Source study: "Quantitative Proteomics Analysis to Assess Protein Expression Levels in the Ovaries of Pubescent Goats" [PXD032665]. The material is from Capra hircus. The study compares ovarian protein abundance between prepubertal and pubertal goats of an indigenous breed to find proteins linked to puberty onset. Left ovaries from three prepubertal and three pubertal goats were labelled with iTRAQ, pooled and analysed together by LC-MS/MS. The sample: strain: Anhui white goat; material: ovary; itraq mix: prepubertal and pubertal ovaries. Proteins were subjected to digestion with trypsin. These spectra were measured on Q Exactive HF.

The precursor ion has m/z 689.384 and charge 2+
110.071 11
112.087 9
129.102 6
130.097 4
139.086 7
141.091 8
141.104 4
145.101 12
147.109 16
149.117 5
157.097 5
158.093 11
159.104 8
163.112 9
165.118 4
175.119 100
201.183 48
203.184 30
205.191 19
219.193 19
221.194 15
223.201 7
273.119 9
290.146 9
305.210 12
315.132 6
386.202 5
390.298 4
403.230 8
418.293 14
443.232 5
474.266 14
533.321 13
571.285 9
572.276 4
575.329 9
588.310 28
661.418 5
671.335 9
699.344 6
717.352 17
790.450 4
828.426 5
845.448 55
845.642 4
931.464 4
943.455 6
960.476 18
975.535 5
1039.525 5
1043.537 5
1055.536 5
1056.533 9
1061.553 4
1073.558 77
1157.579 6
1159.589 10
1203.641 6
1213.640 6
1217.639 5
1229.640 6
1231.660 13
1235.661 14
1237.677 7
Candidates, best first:
  LDK(+304.21)ENAIDR - 0.70
  LDK(+304.21)ENALDR - 0.30
Identified fragments (best match): Imm-R-NH3 112.087 | y1-NH3+ 158.093 | y1+ 175.119 | y2-NH3+ 273.119 | y2+ 290.146 | intact tag 305.210 | ENA internal 315.132 | y3-NH3+ 386.202 | y3+ 403.230 | y4+ 474.266 | y5-NH3+ 571.285 | y7++ 575.329 | y5+ 588.310 | b3+ 661.418 | y6-H2O+ 699.344 | y6+ 717.352 | b6+ 975.535 | b8+ 1203.641